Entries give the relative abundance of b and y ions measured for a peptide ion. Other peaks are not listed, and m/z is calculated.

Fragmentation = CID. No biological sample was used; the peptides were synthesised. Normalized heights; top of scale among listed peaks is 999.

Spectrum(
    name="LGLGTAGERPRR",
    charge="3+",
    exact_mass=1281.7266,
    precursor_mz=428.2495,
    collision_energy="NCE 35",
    ms2=[(166.1137,1,"y2^2"),(171.1128,111,"b2"),(175.1190,58,"y1"),(214.6400,4,"y3^2"),(284.1969,57,"b3"),(292.6906,49,"y4^2"),(331.2201,2,"y2"),(341.2183,23,"b4"),(357.2119,20,"y5^2"),(385.7226,53,"y6^2"),(428.2378,1,"b9^2"),(428.2728,1,"y3"),(442.2660,7,"b5"),(471.7650,189,"y8^2"),(476.7642,6,"b10^2"),(500.2758,946,"y9^2"),(513.3031,103,"b6"),(554.8147,67,"b11^2"),(556.8178,633,"y10^2"),(570.3246,4,"b7"),(584.3740,20,"y4"),(585.3286,999,"y11^2"),(699.3672,8,"b8"),(713.4165,1,"y5"),(770.4380,1,"y6"),(855.4683,1,"b9")]
)

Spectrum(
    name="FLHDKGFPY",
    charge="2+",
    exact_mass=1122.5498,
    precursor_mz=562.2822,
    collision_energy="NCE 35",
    ms2=[(182.0812,8,"y1"),(261.1598,24,"b2"),(279.1339,321,"y2"),(306.1630,1,"y5^2"),(398.2187,72,"b3"),(423.2189,16,"b7^2"),(426.2024,13,"y3"),(432.2060,999,"y7^2"),(471.7452,206,"b8^2"),(483.2238,4,"y4"),(488.7480,74,"y8^2"),(513.2456,18,"b4"),(611.3188,19,"y5"),(641.3406,17,"b5"),(698.3621,19,"b6"),(726.3457,119,"y6"),(845.4304,371,"b7"),(863.4046,152,"y7"),(942.4832,7,"b8"),(976.4887,3,"y8")]
)

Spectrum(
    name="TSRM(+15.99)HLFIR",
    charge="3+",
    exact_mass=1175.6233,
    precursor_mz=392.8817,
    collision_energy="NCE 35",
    ms2=[(173.0977,1,"b3^2"),(175.1190,14,"y1"),(189.0870,3,"b2"),(218.1394,1,"y3^2"),(246.6154,2,"b4^2"),(274.6814,48,"y4^2"),(288.2030,48,"y2"),(315.1448,96,"b5^2"),(343.2108,12,"y5^2"),(345.1881,5,"b3"),(371.6869,999,"b6^2"),(416.7285,6,"y6^2"),(435.2714,271,"y3"),(445.2211,23,"b7^2"),(492.2235,4,"b4"),(494.7791,17,"y7^2"),(501.7631,7,"b8^2"),(538.2951,26,"y8^2"),(548.3555,80,"y4"),(629.2824,62,"b5"),(685.4144,2,"y5"),(742.3665,1,"b6"),(832.4498,1,"y6")]
)

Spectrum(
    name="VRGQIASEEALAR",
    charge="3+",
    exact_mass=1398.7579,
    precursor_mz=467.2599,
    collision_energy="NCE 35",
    ms2=[(157.1028,9,"b3^2"),(175.1190,105,"y1"),(180.1237,4,"y3^2"),(215.6423,10,"y4^2"),(221.1321,5,"b4^2"),(246.1561,519,"y2"),(256.1768,23,"b2"),(277.6741,62,"b5^2"),(280.1635,43,"y5^2"),(313.1927,663,"b6^2"),(313.1983,663,"b3"),(344.6848,97,"y6^2"),(356.7086,190,"b7^2"),(359.2401,743,"y3"),(388.2009,419,"y7^2"),(421.2299,601,"b8^2"),(423.7194,123,"y8^2"),(430.2773,953,"y4"),(441.2568,134,"b4"),(480.2614,19,"y9^2"),(485.7513,999,"b9^2"),(521.2698,669,"b10^2"),(544.2908,6,"y10^2"),(554.3409,312,"b5"),(559.3198,836,"y5"),(572.8015,14,"y11^2"),(577.8118,465,"b11^2"),(613.3304,284,"b12^2"),(625.3780,411,"b6"),(688.3624,211,"y6"),(712.4100,122,"b7"),(775.3945,661,"y7"),(841.4526,69,"b8"),(846.4316,37,"y8"),(970.4952,5,"b9"),(1041.5323,10,"b10")]
)

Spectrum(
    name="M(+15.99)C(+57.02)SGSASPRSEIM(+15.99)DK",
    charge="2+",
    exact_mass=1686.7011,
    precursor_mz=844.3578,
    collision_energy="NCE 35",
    ms2=[(262.1397,48,"y2"),(308.0733,98,"b2"),(395.1053,77,"b3"),(409.1751,117,"y3"),(447.7211,3,"y7^2"),(452.1268,35,"b4"),(496.2475,23,"y8^2"),(519.2106,27,"b10^2"),(522.2592,271,"y4"),(539.1589,53,"b5"),(575.2820,22,"y10^2"),(583.7319,22,"b11^2"),(610.1960,63,"b6"),(618.7981,24,"y11^2"),(640.2739,43,"b12^2"),(647.3088,65,"y12^2"),(651.3018,24,"y5"),(690.8248,166,"y13^2"),(697.2280,140,"b7"),(738.3339,249,"y6"),(771.3051,999,"b14^2"),(794.2808,447,"b8"),(894.4349,51,"y7"),(950.3818,170,"b9"),(991.4877,416,"y8"),(1037.4139,53,"b10"),(1078.5198,317,"y9"),(1149.5569,180,"y10"),(1166.4565,371,"b11"),(1236.5889,58,"y11"),(1279.5405,216,"b12"),(1293.6104,142,"y12"),(1380.6423,102,"y13"),(1426.5759,116,"b13"),(1540.6730,10,"y14"),(1541.6029,133,"b14")]
)

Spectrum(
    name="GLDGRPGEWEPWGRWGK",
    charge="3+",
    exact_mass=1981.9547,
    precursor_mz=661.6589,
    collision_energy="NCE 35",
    ms2=[(204.1343,6,"y2"),(250.1348,3,"b5^2"),(286.1397,20,"b3"),(302.1717,9,"y5^2"),(327.1719,14,"b7^2"),(343.1612,12,"b4"),(390.2136,39,"y3"),(395.2114,32,"y6^2"),(443.7378,999,"y7^2"),(484.7329,70,"b9^2"),(499.2623,199,"b5"),(508.2591,48,"y8^2"),(546.3147,46,"y4"),(549.2542,322,"b10^2"),(596.3151,68,"b6"),(597.7805,124,"b11^2"),(601.2987,181,"y9^2"),(603.3362,268,"y5"),(653.3365,93,"b7"),(694.3307,46,"y11^2"),(719.3309,66,"b13^2"),(742.8571,78,"y12^2"),(782.3792,230,"b8"),(789.4155,257,"y6"),(797.3815,137,"b14^2"),(820.9077,82,"y13^2"),(849.4184,186,"y14^2"),(886.4683,926,"y7"),(890.4211,87,"b15^2"),(906.9319,562,"y15^2"),(918.9319,150,"b16^2"),(963.4739,11,"y16^2"),(968.4584,183,"b9"),(1015.5108,39,"y8"),(1097.5011,538,"b10"),(1194.5538,8,"b11"),(1201.5901,4,"y9"),(1380.6332,1,"b12"),(1593.7557,1,"b14")]
)

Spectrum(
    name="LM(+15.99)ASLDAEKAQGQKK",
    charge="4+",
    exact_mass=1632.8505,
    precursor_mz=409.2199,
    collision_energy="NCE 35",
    ms2=[(138.1075,2,"y2^2"),(147.1128,13,"y1"),(154.1008,1,"y4^3"),(202.1368,3,"y3^2"),(220.4660,2,"y6^3"),(230.6475,8,"y4^2"),(261.1267,106,"b2"),(263.1643,13,"y7^3"),(275.2078,7,"y2"),(294.6768,4,"y5^2"),(306.1785,12,"y8^3"),(329.8576,494,"y9^3"),(330.1954,494,"y6^2"),(332.1638,36,"b3"),(368.1999,246,"y10^3"),(403.2664,1,"y3"),(405.8946,1,"y11^3"),(419.1959,99,"b4"),(434.9052,98,"y12^3"),(458.5843,999,"y13^3"),(458.7642,999,"y8^2"),(460.2878,43,"y4"),(488.2444,9,"b9^2"),(494.2827,561,"y9^2"),(507.5961,401,"y14^3"),(532.2800,113,"b5"),(551.7962,761,"y10^2"),(587.7922,4,"b11^2"),(588.3464,10,"y5"),(608.3383,154,"y11^2"),(616.3030,3,"b12^2"),(647.3069,105,"b6"),(651.8542,129,"y12^2"),(659.3835,16,"y6"),(680.3323,3,"b13^2"),(687.3728,15,"y13^2"),(718.3440,5,"b7"),(744.3798,1,"b14^2"),(760.8905,1,"y14^2"),(787.4785,3,"y7"),(847.3866,2,"b8"),(916.5211,1,"y8"),(975.4816,1,"b9"),(1046.5187,1,"b10"),(1174.5773,1,"b11")]
)

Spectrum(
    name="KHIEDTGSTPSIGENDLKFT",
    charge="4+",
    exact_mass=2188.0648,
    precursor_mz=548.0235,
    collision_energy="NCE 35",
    ms2=[(170.1008,16,"b4^3"),(190.1263,2,"b3^2"),(198.1181,1,"y3^2"),(208.4431,2,"b5^3"),(242.1257,18,"b6^3"),(254.6475,20,"b4^2"),(254.6601,20,"y4^2"),(261.1328,3,"b7^3"),(266.1612,18,"b2"),(267.1339,244,"y2"),(290.1435,2,"b8^3"),(312.1610,57,"b5^2"),(312.1736,57,"y5^2"),(356.1770,9,"b10^3"),(362.6848,61,"b6^2"),(369.1951,101,"y6^2"),(379.2452,47,"b3"),(385.1877,111,"b11^3"),(391.1956,62,"b7^2"),(395.2289,185,"y3"),(433.7163,68,"y7^2"),(434.7116,120,"b8^2"),(441.8895,212,"b13^3"),(462.2271,270,"y8^2"),(485.2354,528,"b9^2"),(508.2878,289,"b4"),(508.3130,289,"y4"),(518.7691,113,"y9^2"),(522.9180,76,"b15^3"),(533.7618,80,"b10^2"),(561.2603,233,"b16^3"),(577.2778,246,"b11^2"),(598.9550,219,"b17^3"),(610.8115,46,"y11^2"),(623.3148,193,"b5"),(623.3399,193,"y5"),(633.8199,364,"b12^2"),(662.3306,345,"b13^2"),(687.6639,168,"y19^3"),(704.8514,28,"y13^2"),(724.3624,206,"b6"),(726.8519,188,"b14^2"),(733.3621,17,"y14^2"),(737.3828,252,"y6"),(781.3839,23,"b7"),(783.8734,22,"b15^2"),(783.8859,22,"y15^2"),(841.3868,295,"b16^2"),(841.3994,295,"y16^2"),(866.4254,62,"y7"),(868.4159,31,"b8"),(897.9288,999,"b17^2"),(923.4469,93,"y8"),(961.9763,664,"b18^2"),(962.4627,664,"y18^2"),(969.4636,75,"b9"),(1035.5105,1,"b19^2"),(1036.5310,4,"y9"),(1066.5164,1,"b10"),(1123.5630,1,"y10"),(1153.5483,2,"b11"),(1266.6324,2,"b12")]
)

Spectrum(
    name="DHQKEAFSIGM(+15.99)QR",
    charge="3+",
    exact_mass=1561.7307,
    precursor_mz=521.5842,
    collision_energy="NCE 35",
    ms2=[(175.1190,17,"y1"),(191.0795,35,"b3^2"),(253.0931,172,"b2"),(254.1208,37,"y4^2"),(255.1270,4,"b4^2"),(303.1775,39,"y2"),(310.6629,118,"y5^2"),(319.6483,27,"b5^2"),(354.1789,75,"y6^2"),(355.1668,63,"b6^2"),(381.1517,59,"b3"),(427.7131,37,"y7^2"),(428.7010,297,"b7^2"),(450.2129,103,"y3"),(463.2317,215,"y8^2"),(472.2170,177,"b8^2"),(507.2344,999,"y4"),(528.7591,96,"b9^2"),(557.2698,40,"b10^2"),(591.8004,85,"y10^2"),(620.3185,360,"y5"),(630.7875,19,"b11^2"),(638.2892,63,"b5"),(655.8297,260,"y11^2"),(694.8168,23,"b12^2"),(707.3505,372,"y6"),(709.3264,101,"b6"),(724.3592,4,"y12^2"),(854.4189,42,"y7"),(856.3948,86,"b7"),(925.4560,37,"y8"),(943.4268,54,"b8"),(1054.4987,8,"y9"),(1056.5109,6,"b9"),(1113.5323,1,"b10")]
)

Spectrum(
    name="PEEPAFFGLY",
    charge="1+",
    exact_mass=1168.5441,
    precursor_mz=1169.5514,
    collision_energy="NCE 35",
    ms2=[(352.1867,21,"y3"),(356.1452,143,"b3"),(453.1980,47,"b4"),(499.2551,28,"y4"),(524.2351,127,"b5"),(646.3235,43,"y5"),(671.3035,384,"b6"),(717.3607,25,"y6"),(814.4134,803,"y7"),(818.3719,492,"b7"),(875.3934,214,"b8"),(943.4560,126,"y8"),(988.4775,999,"b9"),(1072.4985,5,"y9")]
)

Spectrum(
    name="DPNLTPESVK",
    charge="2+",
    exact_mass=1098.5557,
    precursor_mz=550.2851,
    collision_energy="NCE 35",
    ms2=[(213.0870,53,"b2"),(246.1812,4,"y2"),(280.1579,1,"y5^2"),(327.1299,142,"b3"),(330.6818,1,"y6^2"),(333.2133,47,"y3"),(440.2140,419,"b4"),(444.2453,45,"y8^2"),(462.2558,8,"y4"),(492.7717,137,"y9^2"),(541.2617,424,"b5"),(559.3086,332,"y5"),(638.3144,1,"b6"),(660.3563,999,"y6"),(767.3570,22,"b7"),(773.4404,187,"y7"),(854.3890,6,"b8"),(887.4833,108,"y8"),(953.4575,22,"b9")]
)

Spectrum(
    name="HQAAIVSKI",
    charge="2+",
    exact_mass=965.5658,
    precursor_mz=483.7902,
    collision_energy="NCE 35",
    ms2=[(260.1969,140,"y2"),(261.1452,16,"b5^2"),(266.1248,337,"b2"),(280.1943,3,"y5^2"),(310.6794,8,"b6^2"),(337.1619,48,"b3"),(347.2289,241,"y3"),(351.2314,4,"y7^2"),(354.1954,32,"b7^2"),(408.1990,105,"b4"),(415.2607,36,"y8^2"),(418.2429,165,"b8^2"),(446.2973,159,"y4"),(521.2831,344,"b5"),(559.3813,44,"y5"),(620.3515,999,"b6"),(630.4185,87,"y6"),(701.4556,622,"y7"),(707.3835,670,"b7"),(829.5142,310,"y8"),(835.4785,115,"b8")]
)

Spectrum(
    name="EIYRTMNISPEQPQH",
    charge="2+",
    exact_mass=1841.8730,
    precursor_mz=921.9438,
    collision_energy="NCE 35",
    ms2=[(284.1353,7,"y2"),(381.1881,440,"y3"),(406.1973,4,"b3"),(468.2327,1,"y8^2"),(509.2467,50,"y4"),(511.2604,1,"b8^2"),(525.2542,1,"y9^2"),(554.7764,2,"b9^2"),(562.2984,57,"b4"),(603.3028,9,"b10^2"),(638.2892,33,"y5"),(663.3461,33,"b5"),(719.3488,36,"y12^2"),(735.3420,690,"y6"),(780.3798,16,"b13^2"),(794.3865,96,"b6"),(800.8805,82,"y13^2"),(822.3741,658,"y7"),(857.4225,116,"y14^2"),(908.4294,99,"b7"),(935.4581,46,"y8"),(1021.5135,823,"b8"),(1049.5011,100,"y9"),(1108.5455,840,"b9"),(1180.5415,29,"y10"),(1205.5983,15,"b10"),(1281.5892,66,"y11"),(1334.6409,372,"b11"),(1437.6903,6,"y12"),(1462.6995,999,"b12"),(1559.7522,14,"b13"),(1600.7537,2,"y13"),(1687.8108,285,"b14")]
)